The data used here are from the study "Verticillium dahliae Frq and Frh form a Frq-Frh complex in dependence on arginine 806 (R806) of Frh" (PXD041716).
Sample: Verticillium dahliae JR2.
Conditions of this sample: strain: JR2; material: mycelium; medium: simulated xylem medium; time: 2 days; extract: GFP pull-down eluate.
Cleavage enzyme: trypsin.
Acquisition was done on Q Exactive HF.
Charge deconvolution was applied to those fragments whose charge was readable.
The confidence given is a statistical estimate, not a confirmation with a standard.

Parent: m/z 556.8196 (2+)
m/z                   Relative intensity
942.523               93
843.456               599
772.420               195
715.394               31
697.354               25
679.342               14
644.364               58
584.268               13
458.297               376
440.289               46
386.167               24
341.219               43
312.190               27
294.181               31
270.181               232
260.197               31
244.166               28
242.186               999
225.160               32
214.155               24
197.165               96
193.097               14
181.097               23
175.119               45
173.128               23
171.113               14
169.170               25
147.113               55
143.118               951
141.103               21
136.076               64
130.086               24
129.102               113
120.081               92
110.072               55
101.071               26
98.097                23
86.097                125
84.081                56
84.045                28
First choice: (cam)-LVAGAGEPTLK 0.90
Monoisotopic mass: 1111.6237 Da | Share of listed intensity explained: 86% | Bond coverage: 8 of 10 | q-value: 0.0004 | Observed mass: 1111.625 Da | Order not fixed by the main ion series: G6-E7, P8-T9
Peak assignments: {"242.19": "a2", "143.12": "a1", "843.46": "y9", "458.30": "y4", "270.18": "b2", "772.42": "y8", "86.10": "imm. L/I", "129.10": "y1-H2O", "942.52": "y10", "644.36": "y6", "84.08": "imm. K-NH3", "147.11": "y1", "440.29": "y4-H2O", "341.22": "b3", "260.20": "y2", "715.39": "y7", "294.18": "int. PTL-H2O", "84.05": "imm. E-H2O", "312.19": "int. PTL", "130.09": "y1-NH3", "171.11": "b1"}